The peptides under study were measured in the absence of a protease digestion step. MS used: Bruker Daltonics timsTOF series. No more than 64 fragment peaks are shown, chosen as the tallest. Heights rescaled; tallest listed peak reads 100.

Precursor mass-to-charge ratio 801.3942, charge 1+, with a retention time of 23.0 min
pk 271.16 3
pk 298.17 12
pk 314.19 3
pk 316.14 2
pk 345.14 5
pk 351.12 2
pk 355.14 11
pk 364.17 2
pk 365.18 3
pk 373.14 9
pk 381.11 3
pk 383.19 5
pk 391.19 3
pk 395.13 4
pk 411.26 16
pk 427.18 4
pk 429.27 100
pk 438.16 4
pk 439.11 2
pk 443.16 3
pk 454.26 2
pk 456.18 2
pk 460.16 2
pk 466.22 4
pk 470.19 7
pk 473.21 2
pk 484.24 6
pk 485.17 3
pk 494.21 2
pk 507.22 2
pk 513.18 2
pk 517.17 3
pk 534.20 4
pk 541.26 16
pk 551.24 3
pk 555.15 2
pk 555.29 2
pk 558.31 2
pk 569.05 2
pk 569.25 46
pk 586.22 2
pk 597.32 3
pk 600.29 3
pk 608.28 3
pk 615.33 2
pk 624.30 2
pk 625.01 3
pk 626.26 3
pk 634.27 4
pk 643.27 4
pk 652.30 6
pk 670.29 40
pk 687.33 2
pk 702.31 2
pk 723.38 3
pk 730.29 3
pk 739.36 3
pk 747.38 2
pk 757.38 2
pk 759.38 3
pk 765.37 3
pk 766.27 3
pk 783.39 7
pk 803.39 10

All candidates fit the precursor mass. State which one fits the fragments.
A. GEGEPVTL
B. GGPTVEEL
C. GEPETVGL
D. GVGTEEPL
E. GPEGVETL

A, which is GEGEPVTL.

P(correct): 0.99
Identified fragments: 298.17 (int(PVT)), 345.14 (a4), 373.14 (b4), 383.19 (int(GEPV)), 411.26 (y4-H2O), 429.27 (y4), 470.19 (b5), 541.26 (a6), 551.24 (b6-H2O), 558.31 (y5), 569.25 (b6), 597.32 (y6-H2O), 615.33 (y6), 652.30 (b7-H2O), 670.29 (b7), 783.39 (p-H2O)